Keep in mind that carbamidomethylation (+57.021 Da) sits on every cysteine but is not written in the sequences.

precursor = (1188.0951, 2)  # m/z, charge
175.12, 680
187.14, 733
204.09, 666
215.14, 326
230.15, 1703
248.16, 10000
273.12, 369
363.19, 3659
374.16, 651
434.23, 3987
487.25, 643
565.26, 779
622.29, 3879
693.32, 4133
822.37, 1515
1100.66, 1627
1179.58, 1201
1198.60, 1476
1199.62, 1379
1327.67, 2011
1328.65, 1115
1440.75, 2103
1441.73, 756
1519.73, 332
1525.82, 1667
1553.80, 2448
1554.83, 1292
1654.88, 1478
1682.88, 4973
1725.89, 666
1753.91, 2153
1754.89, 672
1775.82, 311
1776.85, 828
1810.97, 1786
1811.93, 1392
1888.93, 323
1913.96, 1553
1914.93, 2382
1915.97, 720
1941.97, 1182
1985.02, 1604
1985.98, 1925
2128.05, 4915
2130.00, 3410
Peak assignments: 248.16 = y2 +TK, 363.19 = y3 +D, 434.23 = y4 +A, 565.26 = y5 +M, 622.29 = y6 +G, 693.32 = y7 +A, 822.37 = y8 +E, 1519.73 = y14, 1888.93 = y18, 215.14 = b2 +IT, 487.25 = b5 +SGQ, 1198.60 = b12, 1327.67 = b13 +E, 1440.75 = b14 +L, 1553.80 = b15 +L, 1682.88 = b16 +E, 1753.91 = b17 +A, 1941.97 = b19 +GM, 2128.05 = b21 +AD, 230.15 = y2-H2O, 187.14 = a2, 1654.88 = a16, 1179.58 = precursor-NH3²⁺, 273.12 = int(SGQ), 374.16 = int(TSGQ)
Assignment: ITSGQLNAAARDELLEAGMADTK
Probability: 0.99
Formula: C98H167N29O37S
Cleavages seen: 13 of 22
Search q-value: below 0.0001

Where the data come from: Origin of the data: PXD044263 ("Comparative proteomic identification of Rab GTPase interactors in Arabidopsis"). Species: Arabidopsis thaliana. The digestion used trypsin. Data were collected on Q Exactive.